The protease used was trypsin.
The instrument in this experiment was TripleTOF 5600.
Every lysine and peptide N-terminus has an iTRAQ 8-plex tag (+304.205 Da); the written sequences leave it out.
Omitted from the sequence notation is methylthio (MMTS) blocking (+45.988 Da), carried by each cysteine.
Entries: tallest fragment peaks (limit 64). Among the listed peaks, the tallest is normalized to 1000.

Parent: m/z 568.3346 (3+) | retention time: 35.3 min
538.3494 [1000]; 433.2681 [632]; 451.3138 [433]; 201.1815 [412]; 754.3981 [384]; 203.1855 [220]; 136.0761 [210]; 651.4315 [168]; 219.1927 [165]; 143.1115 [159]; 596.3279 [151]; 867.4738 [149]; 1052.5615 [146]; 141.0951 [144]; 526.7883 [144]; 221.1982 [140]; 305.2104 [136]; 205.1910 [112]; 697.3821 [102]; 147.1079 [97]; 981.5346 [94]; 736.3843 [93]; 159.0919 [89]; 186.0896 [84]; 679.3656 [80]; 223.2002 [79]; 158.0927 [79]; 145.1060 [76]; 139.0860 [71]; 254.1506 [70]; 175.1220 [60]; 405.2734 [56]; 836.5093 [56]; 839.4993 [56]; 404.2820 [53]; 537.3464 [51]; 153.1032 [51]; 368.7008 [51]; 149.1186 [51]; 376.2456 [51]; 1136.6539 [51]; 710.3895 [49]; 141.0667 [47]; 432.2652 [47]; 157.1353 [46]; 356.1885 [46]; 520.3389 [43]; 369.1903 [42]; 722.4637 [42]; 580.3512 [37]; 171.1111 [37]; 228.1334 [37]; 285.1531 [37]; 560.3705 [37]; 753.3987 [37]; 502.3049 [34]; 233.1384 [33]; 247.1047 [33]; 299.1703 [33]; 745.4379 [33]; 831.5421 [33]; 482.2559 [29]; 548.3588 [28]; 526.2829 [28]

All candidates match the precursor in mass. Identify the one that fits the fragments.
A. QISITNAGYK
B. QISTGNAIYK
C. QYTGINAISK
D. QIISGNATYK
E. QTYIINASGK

Answer C: QYTGINAISK. Matched b and y ions stand at 2 for A, 2 for B, 12 for C, 2 for D and 3 for E.

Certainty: 99%
Interpreted peaks: 451.31 -> y1 +K; 538.35 -> y2 +S; 651.43 -> y3 +I; 722.46 -> y4 +A; 836.51 -> y5 +N; 433.27 -> b1 +Q; 596.33 -> b2 +Y; 697.38 -> b3 +T; 754.40 -> b4 +G; 867.47 -> b5 +I; 981.53 -> b6 +N; 1052.56 -> b7 +A; 520.34 -> y2-H2O; 679.37 -> b3-H2O; 736.38 -> b4-H2O; 405.27 -> a1; 171.11 -> int. GI; 228.13 -> int. IN; 285.15 -> int. GIN; 299.17 -> int. INA; 356.19 -> int. GINA; 136.08 -> imm. Y; 305.21 -> tag ion